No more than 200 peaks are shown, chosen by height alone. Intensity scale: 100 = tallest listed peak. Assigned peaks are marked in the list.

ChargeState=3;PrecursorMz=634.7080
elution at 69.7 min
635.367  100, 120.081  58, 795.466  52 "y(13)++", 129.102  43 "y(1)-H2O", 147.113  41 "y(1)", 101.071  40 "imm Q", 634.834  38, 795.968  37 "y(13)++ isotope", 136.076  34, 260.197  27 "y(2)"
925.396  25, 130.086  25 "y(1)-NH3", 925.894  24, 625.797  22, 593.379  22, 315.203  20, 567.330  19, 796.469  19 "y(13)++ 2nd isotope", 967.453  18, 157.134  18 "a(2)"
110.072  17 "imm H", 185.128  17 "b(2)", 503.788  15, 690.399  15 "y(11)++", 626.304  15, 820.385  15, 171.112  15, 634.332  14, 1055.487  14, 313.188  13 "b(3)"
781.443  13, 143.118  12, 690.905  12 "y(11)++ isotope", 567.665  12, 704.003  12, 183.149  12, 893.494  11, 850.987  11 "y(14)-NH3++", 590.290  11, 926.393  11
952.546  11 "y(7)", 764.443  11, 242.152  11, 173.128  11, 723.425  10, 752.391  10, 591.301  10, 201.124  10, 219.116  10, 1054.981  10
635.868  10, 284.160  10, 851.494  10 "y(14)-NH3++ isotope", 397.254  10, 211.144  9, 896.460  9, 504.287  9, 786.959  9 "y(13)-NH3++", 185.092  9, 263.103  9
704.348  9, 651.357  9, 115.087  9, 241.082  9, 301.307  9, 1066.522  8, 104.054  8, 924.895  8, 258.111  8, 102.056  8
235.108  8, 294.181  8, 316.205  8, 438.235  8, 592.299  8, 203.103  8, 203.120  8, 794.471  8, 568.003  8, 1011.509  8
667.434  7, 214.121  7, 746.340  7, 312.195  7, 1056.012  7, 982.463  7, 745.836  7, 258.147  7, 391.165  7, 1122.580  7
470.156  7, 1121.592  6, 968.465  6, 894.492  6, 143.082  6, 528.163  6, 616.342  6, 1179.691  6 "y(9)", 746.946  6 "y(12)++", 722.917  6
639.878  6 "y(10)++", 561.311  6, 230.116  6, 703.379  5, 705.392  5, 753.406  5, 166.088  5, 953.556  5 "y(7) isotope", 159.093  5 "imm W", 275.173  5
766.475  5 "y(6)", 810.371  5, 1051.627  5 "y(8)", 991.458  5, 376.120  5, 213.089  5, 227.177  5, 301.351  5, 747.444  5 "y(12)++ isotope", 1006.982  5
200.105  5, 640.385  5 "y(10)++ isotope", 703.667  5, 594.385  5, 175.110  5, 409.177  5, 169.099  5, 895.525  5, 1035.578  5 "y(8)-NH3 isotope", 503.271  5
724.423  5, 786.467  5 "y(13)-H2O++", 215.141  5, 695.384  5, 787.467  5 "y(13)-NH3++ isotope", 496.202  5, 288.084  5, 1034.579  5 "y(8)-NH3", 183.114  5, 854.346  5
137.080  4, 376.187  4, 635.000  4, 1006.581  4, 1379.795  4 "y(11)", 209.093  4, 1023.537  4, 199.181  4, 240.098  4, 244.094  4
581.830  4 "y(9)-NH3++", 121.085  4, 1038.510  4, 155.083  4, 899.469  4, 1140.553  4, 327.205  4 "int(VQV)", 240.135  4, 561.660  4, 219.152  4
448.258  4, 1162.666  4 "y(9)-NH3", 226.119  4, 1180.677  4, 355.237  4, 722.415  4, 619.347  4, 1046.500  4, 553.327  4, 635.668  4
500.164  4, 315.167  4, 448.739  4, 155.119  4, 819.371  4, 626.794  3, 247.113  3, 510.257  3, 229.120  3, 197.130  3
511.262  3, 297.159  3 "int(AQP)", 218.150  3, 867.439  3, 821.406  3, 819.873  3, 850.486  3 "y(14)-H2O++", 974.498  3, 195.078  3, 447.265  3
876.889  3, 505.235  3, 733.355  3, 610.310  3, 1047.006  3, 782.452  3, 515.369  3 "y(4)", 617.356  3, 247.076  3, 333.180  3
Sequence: LAQPITVQVWNHRVLK
Conf.: secure
Other possibilities: n/a
Modifications: none
Chemical formula: C88H144N26O21
Precursor error: +1.2 ppm
Share of listed intensity explained: 27%
Cleavages seen: 12 of 15
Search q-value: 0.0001
Source protein: Calpain-5 (Capn5, O08688)
Location: 573-588
Order not fixed by the main ion series: L1-A2, N11-H12, R13-V14

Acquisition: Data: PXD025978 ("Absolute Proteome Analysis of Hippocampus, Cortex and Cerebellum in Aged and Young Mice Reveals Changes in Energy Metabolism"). In terms of species, the sample is from Mus musculus. Recorded for this sample: strain: C57BL/10J; extract: SDS lysate, MED FASP LysC and trypsin digest. Digestion protease: trypsin. Note that the data were acquired on Q Exactive HF with HCD fragmentation.